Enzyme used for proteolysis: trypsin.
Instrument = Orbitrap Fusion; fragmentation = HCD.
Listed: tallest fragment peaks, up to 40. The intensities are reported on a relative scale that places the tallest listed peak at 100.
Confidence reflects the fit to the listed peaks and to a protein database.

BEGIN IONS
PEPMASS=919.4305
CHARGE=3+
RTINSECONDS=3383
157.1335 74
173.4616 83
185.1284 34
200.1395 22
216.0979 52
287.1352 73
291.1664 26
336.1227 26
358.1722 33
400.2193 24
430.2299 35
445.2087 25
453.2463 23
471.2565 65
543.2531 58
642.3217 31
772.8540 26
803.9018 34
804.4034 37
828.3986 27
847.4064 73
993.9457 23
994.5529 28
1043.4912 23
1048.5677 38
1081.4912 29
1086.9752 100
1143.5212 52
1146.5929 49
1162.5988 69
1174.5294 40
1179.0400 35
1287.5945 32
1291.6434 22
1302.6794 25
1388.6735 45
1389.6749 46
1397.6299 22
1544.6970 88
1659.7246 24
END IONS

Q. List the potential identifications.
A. AISQAIGEAQQDPC(cam)IMNTWVHDGSK - 99%

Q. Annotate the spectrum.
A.
157.1335: a(2)
185.1284: b(2)
216.0979: SQ internal
287.1352: SQA internal
291.1664: y(3)
400.2193: b(4)
453.2463: b(5)-H2O
471.2565: b(5)
543.2531: y(5)
642.3217: y(6)
772.8540: y(13)^2
828.3986: y(7)
993.9457: y(17)^2
1043.4912: y(9)
1086.9752: y(19)^2
1143.5212: y(20)^2
1174.5294: y(10)
1179.0400: y(21)^2
1544.6970: y(13)
1659.7246: y(14)